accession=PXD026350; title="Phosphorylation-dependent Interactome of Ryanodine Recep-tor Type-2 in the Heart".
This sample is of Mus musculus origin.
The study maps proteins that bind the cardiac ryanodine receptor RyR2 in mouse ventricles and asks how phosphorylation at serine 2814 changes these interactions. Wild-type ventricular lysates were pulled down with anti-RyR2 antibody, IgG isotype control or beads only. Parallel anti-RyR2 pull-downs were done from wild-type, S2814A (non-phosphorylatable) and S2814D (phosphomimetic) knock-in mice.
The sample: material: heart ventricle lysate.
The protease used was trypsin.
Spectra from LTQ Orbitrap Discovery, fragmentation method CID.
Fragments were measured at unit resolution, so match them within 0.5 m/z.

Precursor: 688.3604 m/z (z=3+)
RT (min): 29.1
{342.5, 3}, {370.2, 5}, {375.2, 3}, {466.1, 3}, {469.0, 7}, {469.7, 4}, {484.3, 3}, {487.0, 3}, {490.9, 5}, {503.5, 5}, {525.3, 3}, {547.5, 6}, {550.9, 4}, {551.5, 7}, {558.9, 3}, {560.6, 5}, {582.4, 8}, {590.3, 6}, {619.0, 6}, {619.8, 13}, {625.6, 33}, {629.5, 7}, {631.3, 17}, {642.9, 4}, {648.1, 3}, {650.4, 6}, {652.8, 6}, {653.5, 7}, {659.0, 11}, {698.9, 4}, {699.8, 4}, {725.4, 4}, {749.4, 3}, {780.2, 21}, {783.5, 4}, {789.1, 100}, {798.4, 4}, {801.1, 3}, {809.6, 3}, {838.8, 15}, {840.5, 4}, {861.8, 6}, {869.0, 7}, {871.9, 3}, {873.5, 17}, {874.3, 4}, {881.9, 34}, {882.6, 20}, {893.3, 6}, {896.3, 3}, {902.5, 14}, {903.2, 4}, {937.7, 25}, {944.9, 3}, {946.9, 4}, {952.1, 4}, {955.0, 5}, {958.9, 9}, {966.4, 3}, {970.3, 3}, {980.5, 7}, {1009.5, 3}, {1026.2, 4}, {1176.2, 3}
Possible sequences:
1. ATQSVPKEEISNNNPH[Carbamidomethyl]LK, probability 70%
2. something else, probability 30%
Observed mass: 2062.059 Da
What each peak is:
  370.2 b4-H2O
  547.5 y9 2+
  582.4 y15-H2O 3+
  631.3 y16 3+
  642.9 b12 2+
  699.8 b13 2+
  780.2 y13-H2O 2+
  789.1 y13 2+
  838.8 y14 2+
  881.9 y15 2+
  902.5 b16 2+
  958.9 b17 2+
  980.5 y8